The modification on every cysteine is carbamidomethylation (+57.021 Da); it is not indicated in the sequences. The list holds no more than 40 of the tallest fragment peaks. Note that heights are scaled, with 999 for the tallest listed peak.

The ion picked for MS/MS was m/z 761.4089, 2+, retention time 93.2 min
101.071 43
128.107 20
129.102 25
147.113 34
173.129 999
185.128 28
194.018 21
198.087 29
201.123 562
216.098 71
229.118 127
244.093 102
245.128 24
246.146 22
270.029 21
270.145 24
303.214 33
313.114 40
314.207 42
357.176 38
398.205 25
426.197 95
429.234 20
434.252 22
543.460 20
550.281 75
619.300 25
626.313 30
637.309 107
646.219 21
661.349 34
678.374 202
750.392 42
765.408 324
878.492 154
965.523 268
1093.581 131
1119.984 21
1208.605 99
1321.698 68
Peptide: SILDQSISPFMRK
Certainty: firm, 99%
Modifications: none
Chemical formula: C67H112N18O20S
Monoisotopic mass: 1520.8021 Da
Error: +0.8 ppm
Matched intensity: 85%
Bond coverage: 10 of 12
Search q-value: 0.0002
Organism: Mus musculus
Precursor neutral mass: 1520.803 Da
Residues the ladder does not order: S1-I2, P9-F10
Assigned peaks:
m/z 101.071: Imm-Q
m/z 129.102: y1-H2O
m/z 147.113: y1
m/z 173.129: a2
m/z 198.087: internal QS-H2O
m/z 201.123: b2
m/z 216.098: internal QS
m/z 229.118: internal LD
m/z 244.093: internal DQ
m/z 245.128: internal PF
m/z 303.214: y2
m/z 314.207: b3
m/z 357.176: internal LDQ
m/z 429.234: b4
m/z 434.252: y3
m/z 626.313: b6-H2O
m/z 661.349: y11++
m/z 678.374: y5
m/z 765.408: y6
m/z 878.492: y7
m/z 965.523: y8
m/z 1093.581: y9
m/z 1208.605: y10
m/z 1321.698: y11

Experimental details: Material from Mus musculus was analysed. The peptides result from digestion with trypsin. Fragmentation = HCD.